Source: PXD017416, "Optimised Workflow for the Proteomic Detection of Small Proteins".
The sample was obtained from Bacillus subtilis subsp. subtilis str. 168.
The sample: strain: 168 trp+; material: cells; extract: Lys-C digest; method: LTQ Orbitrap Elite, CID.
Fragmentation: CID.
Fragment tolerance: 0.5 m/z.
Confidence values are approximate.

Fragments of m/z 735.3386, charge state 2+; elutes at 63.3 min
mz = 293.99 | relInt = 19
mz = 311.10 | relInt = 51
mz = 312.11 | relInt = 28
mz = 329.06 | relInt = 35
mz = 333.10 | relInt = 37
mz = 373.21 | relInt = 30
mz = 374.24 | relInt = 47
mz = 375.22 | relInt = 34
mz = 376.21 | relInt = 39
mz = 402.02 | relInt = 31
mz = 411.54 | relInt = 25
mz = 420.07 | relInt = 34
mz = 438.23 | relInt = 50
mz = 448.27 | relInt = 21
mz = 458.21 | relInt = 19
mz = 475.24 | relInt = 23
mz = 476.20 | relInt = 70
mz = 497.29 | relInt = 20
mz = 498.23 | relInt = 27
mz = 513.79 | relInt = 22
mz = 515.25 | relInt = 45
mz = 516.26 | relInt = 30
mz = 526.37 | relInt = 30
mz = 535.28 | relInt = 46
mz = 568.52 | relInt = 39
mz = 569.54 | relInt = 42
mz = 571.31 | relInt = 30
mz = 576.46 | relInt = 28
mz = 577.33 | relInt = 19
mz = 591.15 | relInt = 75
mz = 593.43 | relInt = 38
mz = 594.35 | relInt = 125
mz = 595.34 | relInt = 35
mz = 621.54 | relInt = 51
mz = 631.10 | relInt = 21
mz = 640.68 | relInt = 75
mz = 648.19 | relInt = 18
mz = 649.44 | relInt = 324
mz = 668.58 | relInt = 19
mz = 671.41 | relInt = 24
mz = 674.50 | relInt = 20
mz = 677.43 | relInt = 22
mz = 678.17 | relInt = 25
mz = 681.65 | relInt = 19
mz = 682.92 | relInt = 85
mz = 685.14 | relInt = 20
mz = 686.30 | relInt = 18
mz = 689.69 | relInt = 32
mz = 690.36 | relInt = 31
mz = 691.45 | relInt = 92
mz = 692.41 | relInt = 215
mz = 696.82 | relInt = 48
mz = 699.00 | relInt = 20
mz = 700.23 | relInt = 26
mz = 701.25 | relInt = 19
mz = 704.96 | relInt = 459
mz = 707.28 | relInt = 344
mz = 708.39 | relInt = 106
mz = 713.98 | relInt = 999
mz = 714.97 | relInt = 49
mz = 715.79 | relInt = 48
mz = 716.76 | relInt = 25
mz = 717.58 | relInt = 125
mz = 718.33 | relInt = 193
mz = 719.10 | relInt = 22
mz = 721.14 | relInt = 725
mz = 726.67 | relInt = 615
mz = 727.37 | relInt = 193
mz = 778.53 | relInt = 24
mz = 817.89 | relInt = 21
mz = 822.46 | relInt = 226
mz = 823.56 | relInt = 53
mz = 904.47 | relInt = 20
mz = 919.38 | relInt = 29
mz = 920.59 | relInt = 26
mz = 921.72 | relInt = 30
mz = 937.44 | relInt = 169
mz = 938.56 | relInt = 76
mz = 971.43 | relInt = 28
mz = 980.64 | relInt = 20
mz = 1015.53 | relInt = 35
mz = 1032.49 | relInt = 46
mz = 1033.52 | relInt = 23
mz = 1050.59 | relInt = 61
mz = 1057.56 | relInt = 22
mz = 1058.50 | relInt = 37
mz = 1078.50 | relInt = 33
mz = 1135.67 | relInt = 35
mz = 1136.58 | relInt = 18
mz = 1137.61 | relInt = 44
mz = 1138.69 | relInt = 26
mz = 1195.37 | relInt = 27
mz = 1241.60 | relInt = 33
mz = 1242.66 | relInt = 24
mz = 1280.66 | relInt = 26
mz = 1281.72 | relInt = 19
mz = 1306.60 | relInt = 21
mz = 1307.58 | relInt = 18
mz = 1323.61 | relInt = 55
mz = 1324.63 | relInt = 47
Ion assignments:
333.10 b_2
402.02 b_3-H2O
420.07 b_3
438.23 y_3
515.25 b_4-H2O
594.35 y_4
595.34 y_4 isotope
649.44 y_10^2+
690.36 y_5-NH3
707.28 y_5
708.39 y_5 isotope
726.67 precursor-H2O^2+
822.46 y_6
823.56 y_6 isotope
919.38 y_7-H2O
937.44 y_7
938.56 y_7 isotope
1015.53 b_8-NH3
1032.49 b_8
1050.59 y_8
1137.61 y_9
1138.69 y_9 isotope
1280.66 y_10-NH3
1281.72 y_10-NH3 isotope
1306.60 b_10-NH3
1307.58 b_10-NH3 isotope
1323.61 b_10
1324.63 b_10 isotope
Putative IDs:
1. (carb)-EC(cam)SLDDIRYQK (85%)
Modified residues: carbamylation on the N-terminus and carbamidomethylation on C2
Elemental formula: C60H96N18O23S
Theoretical neutral mass: 1468.6616 Da
Mass error: +0.7 ppm
Backbone bonds with an ion: 9 of 10
Protein match: Galactokinase (galK, P39574)
Location: 77-87
Organism: Bacillus subtilis
Order not shown by the fragments: Y9-Q10